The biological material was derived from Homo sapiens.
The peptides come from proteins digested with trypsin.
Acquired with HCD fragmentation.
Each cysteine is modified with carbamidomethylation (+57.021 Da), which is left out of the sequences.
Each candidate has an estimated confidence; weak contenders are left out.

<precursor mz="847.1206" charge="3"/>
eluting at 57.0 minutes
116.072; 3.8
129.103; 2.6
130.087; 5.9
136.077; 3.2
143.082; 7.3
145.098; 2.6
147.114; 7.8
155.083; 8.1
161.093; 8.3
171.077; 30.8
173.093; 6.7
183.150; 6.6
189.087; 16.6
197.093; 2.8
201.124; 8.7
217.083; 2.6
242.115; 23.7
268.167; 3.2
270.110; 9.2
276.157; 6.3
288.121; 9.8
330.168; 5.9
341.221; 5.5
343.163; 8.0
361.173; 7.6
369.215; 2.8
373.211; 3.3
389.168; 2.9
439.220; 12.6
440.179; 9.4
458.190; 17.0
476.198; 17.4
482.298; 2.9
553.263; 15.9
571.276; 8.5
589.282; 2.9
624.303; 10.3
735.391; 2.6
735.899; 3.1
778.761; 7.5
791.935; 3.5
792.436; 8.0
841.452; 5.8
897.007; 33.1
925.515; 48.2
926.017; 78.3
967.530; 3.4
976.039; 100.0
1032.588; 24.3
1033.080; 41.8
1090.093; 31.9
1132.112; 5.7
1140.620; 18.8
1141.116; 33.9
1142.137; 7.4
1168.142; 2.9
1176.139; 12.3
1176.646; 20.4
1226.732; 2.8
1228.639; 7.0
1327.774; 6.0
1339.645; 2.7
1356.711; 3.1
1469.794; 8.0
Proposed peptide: STATDITGPIILQTYRAIANYEK - 99%
Modifications: none
Formula: C113H183N29O37
Theoretical neutral mass: 2538.3330 Da
Intensity explained: 84%
Bond coverage: 16 of 22
Precursor neutral mass: 2538.340 Da
Fragment ions: 129.103 y1-H2O; 130.087 y1-NH3; 136.077 imm(Y); 145.098 internal TA-CO; 147.114 y1; 155.083 internal GP; 161.093 a2; 171.077 b2-H2O; 173.093 internal TA; 189.087 b2; 217.083 internal TD; 242.115 b3-H2O; 268.167 internal GPI; 270.110 internal ATD-H2O; 276.157 y2; 288.121 internal ATD; 330.168 internal TDI; 343.163 b4-H2O; 361.173 b4; 369.215 internal ITGP; 389.168 internal TATD; 439.220 y3; 458.190 b5-H2O; 476.198 b5; 553.263 y4; 571.276 b6-H2O; 589.282 b6; 624.303 y5; 735.391 y12++; 735.899 y12++ 13C; 791.935 y13++; 841.452 parent-NH3+++; 897.007 y15++; 925.515 y16++; 926.017 y16++ 13C; 967.530 y17-NH3++; 976.039 y17++; 1032.588 y18++; 1090.093 y19++; 1132.112 y20-NH3++; 1140.620 y20++; 1141.116 y20++ 13C; 1176.139 y21++; 1176.646 y21++ 13C; 1228.639 y10; 1356.711 y11; 1469.794 y12